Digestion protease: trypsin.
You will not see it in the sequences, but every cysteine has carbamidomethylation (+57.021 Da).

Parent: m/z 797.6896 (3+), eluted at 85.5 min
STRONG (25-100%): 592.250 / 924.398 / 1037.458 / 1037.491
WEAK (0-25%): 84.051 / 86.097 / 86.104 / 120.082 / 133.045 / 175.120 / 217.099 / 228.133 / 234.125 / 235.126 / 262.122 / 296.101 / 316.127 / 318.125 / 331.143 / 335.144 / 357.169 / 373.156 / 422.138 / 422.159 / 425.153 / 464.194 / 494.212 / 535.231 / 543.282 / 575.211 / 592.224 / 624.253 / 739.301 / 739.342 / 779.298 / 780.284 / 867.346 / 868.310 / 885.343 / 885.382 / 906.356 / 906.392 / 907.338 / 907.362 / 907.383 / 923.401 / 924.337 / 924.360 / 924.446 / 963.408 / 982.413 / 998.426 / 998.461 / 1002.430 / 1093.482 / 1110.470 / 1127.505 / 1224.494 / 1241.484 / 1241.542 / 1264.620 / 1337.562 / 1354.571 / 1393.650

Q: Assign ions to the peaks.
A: y1 +R (175.120) | y2 +C (335.144) | y3 +E (464.194) | y4 +A (535.231) | y5 +G (592.250) | y8 +QGF (924.398) | y9 +L (1037.491) | y11 +NL (1264.620) | y12 +E (1393.650) | b2 +NF (262.122) | b7 (885.343) | b8 +L (998.426) | b9 +E (1127.505) | b10 +N (1241.542) | y2-17 (318.125) | y8-18 (906.392) | y8-17 (907.383) | b7-18 (867.346) | b9-17 (1110.470) | b10-17 (1224.494) | b11-17 (1337.562) | a2 (234.125) | internal NL (228.133) | internal CYT (425.153) | imm(L/I) (86.097) | imm(F) (120.082) | imm(C(cam)) (133.045) | a2 isotope (235.126)

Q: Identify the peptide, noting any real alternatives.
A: NFCYTQALENLLQGFGAECR (very high)

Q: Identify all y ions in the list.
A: y1, y2, y3, y4, y5, y8, y9, y11 and y12.

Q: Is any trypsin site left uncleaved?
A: Count: 0.

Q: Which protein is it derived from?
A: Type IIS restriction enzyme R protein (MBOIIR) (mboIIM, A0A377IP59, Helicobacter pylori), residues 389 to 408; the same sequence is also encoded elsewhere (other genes: 15).